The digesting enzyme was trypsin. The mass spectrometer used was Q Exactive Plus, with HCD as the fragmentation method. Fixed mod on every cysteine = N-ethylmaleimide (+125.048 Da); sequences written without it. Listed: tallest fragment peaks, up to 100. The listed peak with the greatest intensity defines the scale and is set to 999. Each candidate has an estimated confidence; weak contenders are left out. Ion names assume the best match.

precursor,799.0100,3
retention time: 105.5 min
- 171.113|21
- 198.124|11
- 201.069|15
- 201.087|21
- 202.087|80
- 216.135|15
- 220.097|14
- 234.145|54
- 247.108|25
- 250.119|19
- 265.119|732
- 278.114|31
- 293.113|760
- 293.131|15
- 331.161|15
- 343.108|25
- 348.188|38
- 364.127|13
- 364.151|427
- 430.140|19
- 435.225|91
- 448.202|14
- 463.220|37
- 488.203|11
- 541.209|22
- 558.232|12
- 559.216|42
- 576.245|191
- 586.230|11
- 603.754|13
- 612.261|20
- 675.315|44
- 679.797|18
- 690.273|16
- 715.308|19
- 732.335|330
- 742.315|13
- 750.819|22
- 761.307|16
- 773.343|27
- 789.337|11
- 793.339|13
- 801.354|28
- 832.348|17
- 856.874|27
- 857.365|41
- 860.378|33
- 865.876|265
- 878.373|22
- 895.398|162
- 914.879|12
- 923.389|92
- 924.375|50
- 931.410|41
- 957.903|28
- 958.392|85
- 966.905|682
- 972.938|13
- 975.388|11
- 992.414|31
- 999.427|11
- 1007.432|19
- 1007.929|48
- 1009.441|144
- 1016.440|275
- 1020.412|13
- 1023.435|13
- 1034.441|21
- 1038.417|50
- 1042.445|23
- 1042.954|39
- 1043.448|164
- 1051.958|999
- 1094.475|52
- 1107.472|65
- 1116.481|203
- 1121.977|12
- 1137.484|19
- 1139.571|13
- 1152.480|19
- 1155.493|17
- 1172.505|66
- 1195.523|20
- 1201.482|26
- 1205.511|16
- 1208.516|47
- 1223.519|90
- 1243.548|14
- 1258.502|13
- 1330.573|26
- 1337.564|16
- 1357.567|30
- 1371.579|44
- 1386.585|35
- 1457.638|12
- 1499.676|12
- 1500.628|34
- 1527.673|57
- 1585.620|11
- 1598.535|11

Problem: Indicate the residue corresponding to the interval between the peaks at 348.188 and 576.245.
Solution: Gap of 228.057 observed, consistent with residue mass 228.057 for cysteine (C) with N-ethylmaleimide.

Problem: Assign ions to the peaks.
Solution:
* 171.113 = int AV
* 201.087 = int EA
* 216.135 = y2-H2O
* 234.145 = y2
* 250.119 = int YN-CO
* 265.119 = a2
* 278.114 = int YN
* 293.113 = b2
* 331.161 = y3-NH3
* 343.108 = int CN
* 348.188 = y3
* 364.151 = b3
* 430.140 = int CNS
* 435.225 = a4
* 448.202 = y7^2
* 463.220 = b4
* 558.232 = y4-H2O
* 559.216 = y4-NH3
* 576.245 = y4
* 603.754 = b11-NH3^2
* 612.261 = b11^2
* 675.315 = y5
* 715.308 = y6-NH3
* 732.335 = y6
* 750.819 = b13^2
* 793.339 = parent-NH3^3
* 801.354 = y13^2
* 832.348 = b14^2
* 856.874 = y14-H2O^2
* 857.365 = y14-NH3^2
* 865.876 = y14^2
* 878.373 = y7-NH3
* 895.398 = y7
* 914.879 = y15-NH3^2
* 923.389 = y15^2
* 957.903 = y16-H2O^2
* 958.392 = y16-NH3^2
* 966.905 = y16^2
* 992.414 = y8-NH3
* 1007.432 = y17-H2O^2
* 1007.929 = y17-NH3^2
* 1009.441 = y8
* 1016.440 = y17^2
* 1042.954 = y18-H2O^2
* 1043.448 = y18-NH3^2
* 1051.958 = y18^2
* 1107.472 = y19-H2O^2
* 1116.481 = y19^2
* 1152.480 = b10
* 1172.505 = y9
* 1195.523 = a11
* 1205.511 = b11-H2O
* 1223.519 = b11
* 1243.548 = y10
* 1330.573 = y11
* 1386.585 = b12
* 1500.628 = b13

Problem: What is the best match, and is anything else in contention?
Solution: YEAVSDERDSAYNYGVCNSK
Estimated confidence: secure

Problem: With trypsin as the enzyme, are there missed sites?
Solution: missed=1; after R8.

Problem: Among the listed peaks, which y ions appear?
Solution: y2, y3, y4, y5, y6, y7, y8, y9, y10, y11, y13, y14, y15, y16, y17, y18 and y19.

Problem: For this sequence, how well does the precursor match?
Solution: Calculated m/z 799.0096 implies an error of +0.5 ppm.